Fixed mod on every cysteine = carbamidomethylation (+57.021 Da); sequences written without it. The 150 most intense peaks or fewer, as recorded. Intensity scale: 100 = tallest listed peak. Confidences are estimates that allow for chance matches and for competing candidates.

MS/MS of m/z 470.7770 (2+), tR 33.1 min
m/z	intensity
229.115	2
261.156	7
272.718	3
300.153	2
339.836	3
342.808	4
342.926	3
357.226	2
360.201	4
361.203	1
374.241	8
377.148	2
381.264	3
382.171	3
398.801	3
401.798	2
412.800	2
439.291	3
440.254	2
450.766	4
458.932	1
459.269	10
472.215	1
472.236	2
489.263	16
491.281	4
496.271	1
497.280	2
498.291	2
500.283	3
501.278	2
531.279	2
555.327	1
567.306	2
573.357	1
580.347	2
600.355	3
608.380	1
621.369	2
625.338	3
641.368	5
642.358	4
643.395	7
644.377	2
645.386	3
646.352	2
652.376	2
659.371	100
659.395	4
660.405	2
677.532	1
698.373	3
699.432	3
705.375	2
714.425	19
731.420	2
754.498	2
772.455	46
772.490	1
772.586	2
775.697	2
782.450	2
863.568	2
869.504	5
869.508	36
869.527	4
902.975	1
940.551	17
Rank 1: APIGLDLGGK
Estimated confidence: very strong, 99%
Modifications: none; Elemental formula: C42H73N11O13; Calculated monoisotopic mass: 939.5389 Da; Bonds covered: 6 of 9; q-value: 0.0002; Protein: Xanthine and CO dehydrogenases maturation factor, XdhC/CoxF family (CCNA_03692, A0A0H3CE19); Protein positions: 321-330; Protein's organism: Caulobacter vibrioides; Order not shown by the fragments: G4-L5, G8-K10
Interpreted peaks: 261.156 [y3]; 374.241 [y4]; 489.263 [y5]; 567.306 [b6]; 641.368 [y7-H2O]; 642.358 [y7-NH3]; 659.371 [y7]; 772.455 [y8]; 869.508 [y9]; 940.551 [parent]

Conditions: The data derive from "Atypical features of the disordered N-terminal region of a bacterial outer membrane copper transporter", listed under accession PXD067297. The sample was prepared from Caulobacter vibrioides NA1000. Conditions of this sample: strain: NA1000; medium: PYE. Protease for the digest: trypsin. Data acquired on timsTOF Pro.